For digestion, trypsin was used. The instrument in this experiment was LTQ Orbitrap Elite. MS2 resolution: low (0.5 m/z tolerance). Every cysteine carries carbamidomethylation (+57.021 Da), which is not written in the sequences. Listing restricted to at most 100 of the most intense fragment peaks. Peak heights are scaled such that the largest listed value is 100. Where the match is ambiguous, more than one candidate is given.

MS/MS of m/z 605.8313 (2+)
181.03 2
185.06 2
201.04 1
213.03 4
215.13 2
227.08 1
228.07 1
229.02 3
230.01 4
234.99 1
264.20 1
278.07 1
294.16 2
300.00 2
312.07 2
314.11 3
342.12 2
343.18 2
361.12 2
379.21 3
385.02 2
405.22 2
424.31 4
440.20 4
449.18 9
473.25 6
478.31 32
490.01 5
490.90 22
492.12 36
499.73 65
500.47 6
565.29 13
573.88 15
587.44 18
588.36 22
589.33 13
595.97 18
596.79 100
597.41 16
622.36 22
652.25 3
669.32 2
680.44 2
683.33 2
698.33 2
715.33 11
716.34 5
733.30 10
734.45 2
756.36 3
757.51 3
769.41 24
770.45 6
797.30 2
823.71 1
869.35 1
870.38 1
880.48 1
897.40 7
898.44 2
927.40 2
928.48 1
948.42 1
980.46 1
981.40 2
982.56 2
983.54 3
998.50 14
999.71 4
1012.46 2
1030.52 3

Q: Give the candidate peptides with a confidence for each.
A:
* VLTQM(ox)GSPSIR(+6): very strong, 99%

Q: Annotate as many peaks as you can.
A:
596.79,p-H2O^2
499.73,y9^2
478.31,y4
769.41,y7
622.36,y6
490.90,y9-H2O^2
998.50,y9
589.33,b5
565.29,y5
715.33,b7-H2O
733.30,b7
449.18,y8^2
897.40,y8
770.45,y7 13C
424.31,b4-H2O
213.03,b2
1030.52,b10
314.11,b3
898.44,y8 13C
734.45,b7 13C

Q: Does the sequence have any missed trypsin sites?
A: No site was missed.

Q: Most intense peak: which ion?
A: The ion p-H2O^2 gives the peak at m/z 596.79; it corresponds to the whole peptide after loss of water.

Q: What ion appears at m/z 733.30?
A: It is b7 at m/z 733.30: the first 7 residues (VLTQMGS), charge 1+.